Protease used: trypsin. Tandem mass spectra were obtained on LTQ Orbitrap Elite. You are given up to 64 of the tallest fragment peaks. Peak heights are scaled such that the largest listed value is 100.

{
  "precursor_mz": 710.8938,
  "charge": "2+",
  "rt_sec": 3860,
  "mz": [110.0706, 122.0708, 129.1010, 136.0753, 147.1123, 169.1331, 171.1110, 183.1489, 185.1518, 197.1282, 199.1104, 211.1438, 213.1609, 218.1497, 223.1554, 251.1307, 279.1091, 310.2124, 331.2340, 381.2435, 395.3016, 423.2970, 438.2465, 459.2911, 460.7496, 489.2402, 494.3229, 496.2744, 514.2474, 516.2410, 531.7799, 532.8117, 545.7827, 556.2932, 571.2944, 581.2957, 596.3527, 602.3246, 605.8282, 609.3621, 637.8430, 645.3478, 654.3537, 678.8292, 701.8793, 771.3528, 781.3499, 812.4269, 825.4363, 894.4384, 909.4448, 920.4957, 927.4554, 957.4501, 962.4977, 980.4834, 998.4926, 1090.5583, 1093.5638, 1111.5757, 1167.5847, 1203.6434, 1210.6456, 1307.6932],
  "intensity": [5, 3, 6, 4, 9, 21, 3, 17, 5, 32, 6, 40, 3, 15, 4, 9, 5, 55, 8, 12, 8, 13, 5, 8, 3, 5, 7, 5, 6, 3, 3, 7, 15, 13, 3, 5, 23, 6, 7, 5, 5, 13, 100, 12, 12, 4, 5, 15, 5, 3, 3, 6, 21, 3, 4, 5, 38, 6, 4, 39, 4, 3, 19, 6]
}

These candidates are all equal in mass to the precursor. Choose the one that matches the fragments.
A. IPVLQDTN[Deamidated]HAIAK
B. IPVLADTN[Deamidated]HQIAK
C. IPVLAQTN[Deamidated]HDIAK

Answer: B (IPVLADTN[Deamidated]HQIAK). Matches (b and y ions) = 18 for A, 25 for B and 19 for C.

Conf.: almost certain
Fragment ions: 147.11 -> y1, 218.15 -> y2, 331.23 -> y3, 459.29 -> y4, 596.35 -> y5, 812.43 -> y7, 927.46 -> y8, 998.49 -> y9, 1111.58 -> y10, 556.29 -> y10++, 1210.65 -> y11, 605.83 -> y11++, 1307.69 -> y12, 654.35 -> y12++, 211.14 -> b2, 310.21 -> b3, 423.30 -> b4, 609.36 -> b6, 825.44 -> b8, 962.50 -> b9, 1090.56 -> b10, 545.78 -> b10++, 1203.64 -> b11, 602.32 -> b11++, 637.84 -> b12++, 129.10 -> y1-H2O, 909.44 -> y8-H2O, 980.48 -> y9-H2O, 1093.56 -> y10-H2O, 645.35 -> y12-H2O++, 183.15 -> a2, 395.30 -> a4, 169.13 -> int(PV-CO), 197.13 -> int(PV), 213.16 -> int(VL), 496.27 -> int(PVLAD), 110.07 -> imm. H